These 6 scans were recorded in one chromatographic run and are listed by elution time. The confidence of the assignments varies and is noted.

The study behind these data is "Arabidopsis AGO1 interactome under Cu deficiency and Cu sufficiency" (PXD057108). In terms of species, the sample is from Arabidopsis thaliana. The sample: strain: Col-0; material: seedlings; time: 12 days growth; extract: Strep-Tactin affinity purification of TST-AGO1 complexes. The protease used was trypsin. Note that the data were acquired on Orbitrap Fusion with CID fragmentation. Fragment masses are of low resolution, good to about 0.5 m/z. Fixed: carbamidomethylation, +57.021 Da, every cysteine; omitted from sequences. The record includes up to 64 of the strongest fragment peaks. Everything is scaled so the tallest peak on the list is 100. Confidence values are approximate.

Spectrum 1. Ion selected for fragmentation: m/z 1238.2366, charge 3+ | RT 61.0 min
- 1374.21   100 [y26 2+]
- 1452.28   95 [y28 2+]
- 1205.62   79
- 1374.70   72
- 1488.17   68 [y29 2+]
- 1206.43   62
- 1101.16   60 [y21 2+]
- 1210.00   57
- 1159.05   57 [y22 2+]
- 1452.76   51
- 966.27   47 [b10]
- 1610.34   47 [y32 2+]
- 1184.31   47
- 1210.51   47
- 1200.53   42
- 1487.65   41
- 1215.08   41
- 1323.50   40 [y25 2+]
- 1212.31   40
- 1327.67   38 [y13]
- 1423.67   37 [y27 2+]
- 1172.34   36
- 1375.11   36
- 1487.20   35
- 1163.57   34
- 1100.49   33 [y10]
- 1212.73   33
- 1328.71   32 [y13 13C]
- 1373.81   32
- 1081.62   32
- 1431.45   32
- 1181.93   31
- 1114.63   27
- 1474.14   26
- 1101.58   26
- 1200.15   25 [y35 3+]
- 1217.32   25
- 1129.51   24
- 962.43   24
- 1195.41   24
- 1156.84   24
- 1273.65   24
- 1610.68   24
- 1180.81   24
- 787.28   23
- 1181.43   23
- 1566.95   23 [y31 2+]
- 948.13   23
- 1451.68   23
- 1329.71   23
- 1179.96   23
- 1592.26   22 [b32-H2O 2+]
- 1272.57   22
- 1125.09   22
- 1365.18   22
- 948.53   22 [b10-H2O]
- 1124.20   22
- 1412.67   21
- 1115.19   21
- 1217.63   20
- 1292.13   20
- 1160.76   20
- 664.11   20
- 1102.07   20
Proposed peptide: DSYQSSAAGVTTDNDPNN(deam)TTVFVGGLDASVTDDHLK [possible, 40%] or DSYQSSAAGVTTDNDPN(deam)NTTVFVGGLDASVTDDHLK [unlikely, 35%] or DSYQSSAAGVTTDNDPNNTTVFVGGLDASVTDDHLK as its M+1 isotope [unlikely, 5%]

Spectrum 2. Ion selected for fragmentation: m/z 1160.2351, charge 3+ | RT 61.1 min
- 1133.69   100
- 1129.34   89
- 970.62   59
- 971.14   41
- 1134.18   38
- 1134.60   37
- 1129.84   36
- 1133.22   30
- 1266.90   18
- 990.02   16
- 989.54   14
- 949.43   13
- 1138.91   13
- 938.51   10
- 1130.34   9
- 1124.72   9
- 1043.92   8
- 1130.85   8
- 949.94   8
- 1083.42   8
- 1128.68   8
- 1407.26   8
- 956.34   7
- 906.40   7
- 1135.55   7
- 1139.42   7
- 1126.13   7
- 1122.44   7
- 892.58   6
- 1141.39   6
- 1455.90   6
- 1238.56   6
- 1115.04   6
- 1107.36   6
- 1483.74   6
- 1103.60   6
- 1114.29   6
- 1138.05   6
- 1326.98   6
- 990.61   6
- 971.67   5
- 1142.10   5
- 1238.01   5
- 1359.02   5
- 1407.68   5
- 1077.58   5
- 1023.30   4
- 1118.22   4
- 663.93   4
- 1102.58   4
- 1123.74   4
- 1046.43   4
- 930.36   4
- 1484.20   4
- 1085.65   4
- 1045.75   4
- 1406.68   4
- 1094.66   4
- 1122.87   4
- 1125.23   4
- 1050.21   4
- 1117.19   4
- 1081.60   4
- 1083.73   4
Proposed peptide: unidentified

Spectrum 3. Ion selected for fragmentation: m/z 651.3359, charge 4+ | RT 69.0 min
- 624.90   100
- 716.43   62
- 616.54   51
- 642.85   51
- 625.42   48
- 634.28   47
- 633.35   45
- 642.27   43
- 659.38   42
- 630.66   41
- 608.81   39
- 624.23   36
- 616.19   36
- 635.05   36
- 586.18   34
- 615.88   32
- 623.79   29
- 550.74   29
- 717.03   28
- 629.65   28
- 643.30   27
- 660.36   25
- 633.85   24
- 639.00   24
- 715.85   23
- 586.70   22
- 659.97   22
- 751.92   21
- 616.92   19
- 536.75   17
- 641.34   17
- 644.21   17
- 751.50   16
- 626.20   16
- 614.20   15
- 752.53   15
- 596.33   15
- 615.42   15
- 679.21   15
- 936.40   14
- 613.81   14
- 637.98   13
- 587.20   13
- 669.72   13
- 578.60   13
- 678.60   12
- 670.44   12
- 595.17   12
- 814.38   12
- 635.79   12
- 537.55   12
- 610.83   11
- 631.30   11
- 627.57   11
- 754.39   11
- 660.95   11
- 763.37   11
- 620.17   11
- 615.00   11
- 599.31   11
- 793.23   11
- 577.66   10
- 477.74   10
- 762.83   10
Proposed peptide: unidentified

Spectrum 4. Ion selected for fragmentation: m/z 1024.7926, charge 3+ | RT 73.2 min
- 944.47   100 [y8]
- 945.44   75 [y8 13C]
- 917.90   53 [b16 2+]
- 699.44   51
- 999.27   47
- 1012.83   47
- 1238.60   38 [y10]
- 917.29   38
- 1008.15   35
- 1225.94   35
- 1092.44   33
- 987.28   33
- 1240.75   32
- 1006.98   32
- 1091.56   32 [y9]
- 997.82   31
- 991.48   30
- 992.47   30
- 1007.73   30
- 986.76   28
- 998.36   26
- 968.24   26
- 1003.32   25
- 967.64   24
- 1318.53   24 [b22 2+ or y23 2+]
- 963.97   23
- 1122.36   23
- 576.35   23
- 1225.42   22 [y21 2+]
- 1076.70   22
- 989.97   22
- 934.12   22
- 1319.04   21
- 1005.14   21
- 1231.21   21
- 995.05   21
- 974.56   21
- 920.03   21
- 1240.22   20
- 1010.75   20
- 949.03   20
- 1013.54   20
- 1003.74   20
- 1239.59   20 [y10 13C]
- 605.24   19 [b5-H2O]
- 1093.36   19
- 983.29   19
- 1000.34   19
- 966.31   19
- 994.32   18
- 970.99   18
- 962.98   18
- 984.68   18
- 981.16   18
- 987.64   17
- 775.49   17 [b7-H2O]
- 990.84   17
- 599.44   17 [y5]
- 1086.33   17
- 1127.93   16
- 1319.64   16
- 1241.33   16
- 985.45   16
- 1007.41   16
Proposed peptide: CIYSVGLGSNDYLNNYFM(ox)PTFYSSSR as its M+1 isotope [likely, 80%]

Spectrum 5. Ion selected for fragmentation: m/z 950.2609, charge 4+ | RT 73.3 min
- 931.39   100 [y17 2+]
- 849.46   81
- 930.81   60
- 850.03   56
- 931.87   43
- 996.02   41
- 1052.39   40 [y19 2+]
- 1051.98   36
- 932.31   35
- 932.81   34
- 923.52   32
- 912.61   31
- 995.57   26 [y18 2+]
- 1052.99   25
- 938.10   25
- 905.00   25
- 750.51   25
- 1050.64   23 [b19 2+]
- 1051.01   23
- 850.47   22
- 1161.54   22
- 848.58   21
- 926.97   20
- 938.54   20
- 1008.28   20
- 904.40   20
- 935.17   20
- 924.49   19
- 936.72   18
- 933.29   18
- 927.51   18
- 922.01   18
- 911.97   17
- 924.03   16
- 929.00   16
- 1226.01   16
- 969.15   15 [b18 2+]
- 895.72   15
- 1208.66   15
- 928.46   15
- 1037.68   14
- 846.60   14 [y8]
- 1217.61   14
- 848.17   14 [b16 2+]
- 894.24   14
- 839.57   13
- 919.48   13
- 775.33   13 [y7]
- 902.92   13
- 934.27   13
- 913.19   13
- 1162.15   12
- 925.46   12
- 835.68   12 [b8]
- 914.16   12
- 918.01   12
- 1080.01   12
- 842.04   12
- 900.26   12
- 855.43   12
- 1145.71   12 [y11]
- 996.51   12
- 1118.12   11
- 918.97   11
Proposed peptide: ALNKPVIVASQLLESMIEYPTPTRAEVADVSEAVR as its M+1 isotope [probable, 90%]

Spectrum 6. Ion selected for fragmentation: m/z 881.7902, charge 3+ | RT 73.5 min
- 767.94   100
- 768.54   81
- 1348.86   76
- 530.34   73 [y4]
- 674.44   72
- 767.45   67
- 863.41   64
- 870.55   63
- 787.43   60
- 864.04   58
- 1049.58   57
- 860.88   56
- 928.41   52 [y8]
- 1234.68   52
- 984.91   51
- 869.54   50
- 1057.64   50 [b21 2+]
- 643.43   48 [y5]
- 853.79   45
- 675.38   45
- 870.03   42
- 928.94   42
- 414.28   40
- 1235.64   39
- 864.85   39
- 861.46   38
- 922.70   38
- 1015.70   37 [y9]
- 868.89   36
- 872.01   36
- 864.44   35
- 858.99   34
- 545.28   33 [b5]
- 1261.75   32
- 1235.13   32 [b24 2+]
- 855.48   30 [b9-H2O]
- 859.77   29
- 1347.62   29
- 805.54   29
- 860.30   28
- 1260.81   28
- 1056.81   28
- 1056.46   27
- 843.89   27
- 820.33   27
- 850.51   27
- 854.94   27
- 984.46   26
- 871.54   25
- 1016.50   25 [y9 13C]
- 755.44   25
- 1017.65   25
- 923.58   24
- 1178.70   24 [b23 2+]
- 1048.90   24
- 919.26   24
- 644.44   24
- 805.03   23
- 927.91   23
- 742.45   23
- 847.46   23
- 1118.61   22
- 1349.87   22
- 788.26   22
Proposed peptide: SLDDNVATGRGLDAKDSGDIILELR [possible, 40%] or QSLSEGSLDKMVRKPVDPEEELR as its M+1 isotope [unlikely, 25%]
More than one peptide fits the precursor and some of the fragments.